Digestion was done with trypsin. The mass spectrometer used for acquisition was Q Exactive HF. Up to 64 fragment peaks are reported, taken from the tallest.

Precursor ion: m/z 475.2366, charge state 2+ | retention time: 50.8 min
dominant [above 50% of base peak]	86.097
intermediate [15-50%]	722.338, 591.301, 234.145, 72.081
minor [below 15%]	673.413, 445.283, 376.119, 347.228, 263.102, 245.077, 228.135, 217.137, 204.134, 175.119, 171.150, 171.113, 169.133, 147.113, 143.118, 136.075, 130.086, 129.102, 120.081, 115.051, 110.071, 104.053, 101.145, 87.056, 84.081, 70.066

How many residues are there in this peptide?
Residue count: 9.

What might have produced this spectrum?
* GGLMDELSK [near certain, 99%]

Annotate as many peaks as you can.
86.10 imm(L/I), 722.34 y(6), 591.30 y(5), 234.15 y(2), 228.14 b(3), 147.11 y(1), 376.12 int(MDE), 129.10 y(1)-H2O, 347.23 y(3), 143.12 int(GL-CO), 104.05 imm(M), 171.11 int(GL), 84.08 imm(K-NH3), 115.05 b(2), 87.06 a(2), 245.08 int(DE), 130.09 y(1)-NH3

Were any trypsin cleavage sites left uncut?
It has none.

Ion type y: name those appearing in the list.
y1, y2, y3, y5 and y6.

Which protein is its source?
Signal recognition particle receptor FtsY (ftsY, A0A4Y4B6J2, Microbacterium maritypicum), residues 189 to 197 (not unique: other genes encoding it, 1).

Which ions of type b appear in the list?
b2 and b3.